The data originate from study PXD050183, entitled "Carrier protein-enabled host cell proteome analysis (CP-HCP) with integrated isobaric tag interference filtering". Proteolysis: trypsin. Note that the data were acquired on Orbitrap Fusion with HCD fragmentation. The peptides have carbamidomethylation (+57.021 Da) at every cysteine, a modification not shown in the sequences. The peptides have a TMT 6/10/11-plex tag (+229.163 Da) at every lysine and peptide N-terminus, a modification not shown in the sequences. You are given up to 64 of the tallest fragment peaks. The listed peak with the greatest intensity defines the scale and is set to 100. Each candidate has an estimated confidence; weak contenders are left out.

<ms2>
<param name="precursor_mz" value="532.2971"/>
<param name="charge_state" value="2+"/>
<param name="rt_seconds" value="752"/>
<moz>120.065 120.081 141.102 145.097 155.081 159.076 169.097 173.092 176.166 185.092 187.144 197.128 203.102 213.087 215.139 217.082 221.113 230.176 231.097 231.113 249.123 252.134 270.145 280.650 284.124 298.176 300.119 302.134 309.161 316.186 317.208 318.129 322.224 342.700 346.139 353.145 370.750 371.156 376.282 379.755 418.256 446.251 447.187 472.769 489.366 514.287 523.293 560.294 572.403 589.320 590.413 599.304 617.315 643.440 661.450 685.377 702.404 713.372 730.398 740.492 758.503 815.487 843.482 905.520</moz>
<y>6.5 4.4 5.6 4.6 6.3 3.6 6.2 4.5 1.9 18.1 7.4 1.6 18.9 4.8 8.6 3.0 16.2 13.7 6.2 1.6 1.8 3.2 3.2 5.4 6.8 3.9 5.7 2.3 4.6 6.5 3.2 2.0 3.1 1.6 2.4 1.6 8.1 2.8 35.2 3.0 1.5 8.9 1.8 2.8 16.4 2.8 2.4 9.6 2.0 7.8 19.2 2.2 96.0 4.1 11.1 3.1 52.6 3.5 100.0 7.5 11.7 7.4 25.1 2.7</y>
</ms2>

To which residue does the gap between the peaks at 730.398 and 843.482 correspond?
Difference 113.084, in line with leucine or isoleucine (L/I) (residue mass 113.084).

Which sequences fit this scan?
SENGLLTT, probability 0.99

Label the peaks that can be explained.
ion	m/z
y1	120.065
internal LT-CO	187.144
internal LT-H2O	197.128
y2-H2O	203.102
internal LT	215.139
y2	221.113
y3-H2O	316.186
b1	317.208
a2	418.256
b2	446.251
precursor-H2O^2	523.293
b3	560.294
a4	589.320
b4-H2O	599.304
b4	617.315
a5	702.404
b5-NH3	713.372
b5	730.398
a6	815.487
b6	843.482

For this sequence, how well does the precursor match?
Referenced to the computed m/z of 532.2953, the error is +3.4 ppm.

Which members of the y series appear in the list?
y1 and y2.

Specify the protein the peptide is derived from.
Glycerol kinase (glpK, P0A6F4), residues 283 to 290.